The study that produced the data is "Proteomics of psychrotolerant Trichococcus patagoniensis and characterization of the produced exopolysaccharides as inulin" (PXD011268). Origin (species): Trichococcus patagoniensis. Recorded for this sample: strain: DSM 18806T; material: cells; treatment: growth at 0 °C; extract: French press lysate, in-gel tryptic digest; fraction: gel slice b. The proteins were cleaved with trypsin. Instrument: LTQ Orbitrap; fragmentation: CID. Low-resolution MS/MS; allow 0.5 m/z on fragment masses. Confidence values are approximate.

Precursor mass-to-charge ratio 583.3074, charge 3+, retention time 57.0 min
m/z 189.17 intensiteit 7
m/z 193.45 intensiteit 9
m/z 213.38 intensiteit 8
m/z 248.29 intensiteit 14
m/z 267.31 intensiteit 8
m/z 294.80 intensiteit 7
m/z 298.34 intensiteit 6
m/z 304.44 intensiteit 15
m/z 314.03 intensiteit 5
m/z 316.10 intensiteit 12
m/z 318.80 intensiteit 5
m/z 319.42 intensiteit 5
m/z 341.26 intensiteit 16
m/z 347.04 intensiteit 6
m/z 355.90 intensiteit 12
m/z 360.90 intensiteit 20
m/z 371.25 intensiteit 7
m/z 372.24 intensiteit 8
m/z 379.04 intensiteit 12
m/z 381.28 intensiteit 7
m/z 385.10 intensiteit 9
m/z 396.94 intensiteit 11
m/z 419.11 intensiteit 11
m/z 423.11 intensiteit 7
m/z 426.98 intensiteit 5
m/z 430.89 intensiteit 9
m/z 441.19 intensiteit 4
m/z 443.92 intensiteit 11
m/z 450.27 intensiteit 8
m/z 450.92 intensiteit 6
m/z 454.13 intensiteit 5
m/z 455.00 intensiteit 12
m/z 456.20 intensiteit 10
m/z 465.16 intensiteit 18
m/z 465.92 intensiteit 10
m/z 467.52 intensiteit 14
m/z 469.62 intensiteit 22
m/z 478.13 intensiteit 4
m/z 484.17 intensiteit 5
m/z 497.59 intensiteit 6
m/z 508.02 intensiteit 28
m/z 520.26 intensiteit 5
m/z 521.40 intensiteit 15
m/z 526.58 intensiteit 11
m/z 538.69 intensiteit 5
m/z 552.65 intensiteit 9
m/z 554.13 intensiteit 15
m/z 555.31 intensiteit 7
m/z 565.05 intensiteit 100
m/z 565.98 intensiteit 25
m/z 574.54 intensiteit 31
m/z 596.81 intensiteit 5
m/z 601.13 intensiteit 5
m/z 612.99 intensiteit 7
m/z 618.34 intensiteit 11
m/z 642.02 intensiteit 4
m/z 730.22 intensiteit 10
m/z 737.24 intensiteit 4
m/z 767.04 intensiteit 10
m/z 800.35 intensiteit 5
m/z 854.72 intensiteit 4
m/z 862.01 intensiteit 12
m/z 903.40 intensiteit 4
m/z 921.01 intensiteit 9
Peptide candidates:
  TLADSIESALEGLAETK	95%
Molecular formula: C74H126N18O30; Cleavages seen: 5 of 16; Source protein: Peptidoglycan/xylan/chitin deacetylase (PgdA/CDA1 family) (C8U37_10888, A0A2T5IL22); Taxon: Trichococcus patagoniensis; Neutral mass: 1746.900 Da; Stretches of unproven order: T1-I6, E7-A9, L10-E11, G12-A14, T16-K17
Ions assigned:
189.17	y3++
248.29	y2
430.89	y8++
574.54	y11++
618.34	y6